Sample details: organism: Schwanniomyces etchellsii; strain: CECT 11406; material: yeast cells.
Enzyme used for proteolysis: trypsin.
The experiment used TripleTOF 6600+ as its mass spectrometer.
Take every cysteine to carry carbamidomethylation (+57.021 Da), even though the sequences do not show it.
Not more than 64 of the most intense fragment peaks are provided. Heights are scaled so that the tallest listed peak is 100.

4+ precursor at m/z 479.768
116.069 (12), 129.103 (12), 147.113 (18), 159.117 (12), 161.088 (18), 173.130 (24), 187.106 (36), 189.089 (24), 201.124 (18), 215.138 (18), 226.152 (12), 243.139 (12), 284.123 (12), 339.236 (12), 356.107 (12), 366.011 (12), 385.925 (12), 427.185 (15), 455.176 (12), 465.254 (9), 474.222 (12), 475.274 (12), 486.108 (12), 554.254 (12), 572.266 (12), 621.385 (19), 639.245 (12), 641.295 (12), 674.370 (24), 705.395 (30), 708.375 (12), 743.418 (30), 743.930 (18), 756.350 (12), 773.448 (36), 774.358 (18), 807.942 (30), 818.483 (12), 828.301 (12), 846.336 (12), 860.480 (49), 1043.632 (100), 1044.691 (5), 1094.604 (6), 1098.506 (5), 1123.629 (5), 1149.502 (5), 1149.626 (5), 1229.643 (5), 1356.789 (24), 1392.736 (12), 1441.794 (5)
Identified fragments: 705.395 y6 | 818.483 y7 | 1043.632 y9 | 621.385 y11^2 | 1356.789 y12 | 743.418 y13^2 | 807.942 y14^2 | 189.089 b2 | 161.088 a2 | 339.236 int PKL
What it could be:
  TSIEEDVVPKLPTGFKR, probability 99%
Mods: none
Chemical formula: C86H142N22O27
Calculated monoisotopic mass: 1915.0415 Da
Intensity explained: 34%
Bond coverage: 8 of 16
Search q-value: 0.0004
Order not shown by the fragments: T1-S2, P9-K10, P12-R17